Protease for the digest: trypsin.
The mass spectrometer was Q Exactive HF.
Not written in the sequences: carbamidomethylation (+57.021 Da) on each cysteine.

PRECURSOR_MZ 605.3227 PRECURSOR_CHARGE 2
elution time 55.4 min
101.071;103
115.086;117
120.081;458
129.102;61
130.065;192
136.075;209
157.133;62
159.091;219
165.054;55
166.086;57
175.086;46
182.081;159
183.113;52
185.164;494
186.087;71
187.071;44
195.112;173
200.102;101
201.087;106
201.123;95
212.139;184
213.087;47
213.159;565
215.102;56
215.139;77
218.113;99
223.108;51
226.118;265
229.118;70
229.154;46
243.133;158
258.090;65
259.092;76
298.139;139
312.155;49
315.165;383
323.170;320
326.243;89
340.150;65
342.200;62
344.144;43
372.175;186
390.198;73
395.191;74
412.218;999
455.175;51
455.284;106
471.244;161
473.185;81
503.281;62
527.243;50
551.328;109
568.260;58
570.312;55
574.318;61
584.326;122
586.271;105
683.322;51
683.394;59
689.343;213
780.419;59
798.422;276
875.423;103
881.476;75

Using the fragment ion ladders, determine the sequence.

The precursor m/z of 605.3227 at charge 2+ translates to a neutral mass of 1208.631 Da.

y ladder as read from the C-terminus, with water plus a proton (19.018) as the base:
y2 218.113: +199.095 = tentatively A + Q, order unknown
y3 315.165: +97.052 = P
y4 412.218: +97.053 = P
y5 527.243: +115.025 = D
End of the y ladder to MH+: 682.40 = an unresolved gap

In the b series, reading runs from the N-terminus and begins at a proton (1.007):
b2 213.159: +212.152 = tentatively L/I + V, order unknown
b3 326.243: +113.084 = L/I
b4 455.284: +129.041 = E
b5 584.326: +129.042 = E
b6 683.394: +99.068 = V
b7 798.422: +115.028 = D

Reading, N- to C-terminus: <gap 212.152>LEEVDPP<gap 199.095> (unresolved stretches are given as masses). Each L may be isoleucine.

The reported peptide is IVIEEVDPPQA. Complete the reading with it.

212.152 = IV (calculated 212.152)
199.095 = QA (calculated 199.096)
The peptide's calculated mass is 1208.629 Da.

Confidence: very strong, 99%
Fragment matches: 101.071 is Imm-Q; 185.164 is a2; 195.112 is int PP; 200.102 is y2-H2O; 201.087 is y2-NH3; 201.123 is int EV-CO; 213.087 is int DP; 213.159 is b2; 215.102 is int VD; 215.139 is int IE-CO; 218.113 is y2; 226.118 is int PQ; 229.118 is int EV; 243.133 is int IE; 259.092 is int EE; 298.139 is y3-NH3; 312.155 is int VDP; 315.165 is y3; 323.170 is int PPQ; 326.243 is b3; 342.200 is int VIE; 344.144 is int EVD; 372.175 is int IEE; 395.191 is y4-NH3; 412.218 is y4; 455.284 is b4; 471.244 is int VIEE; 473.185 is int EEVD; 527.243 is y5; 584.326 is b5; 683.394 is b6; 780.419 is b7-H2O; 798.422 is b7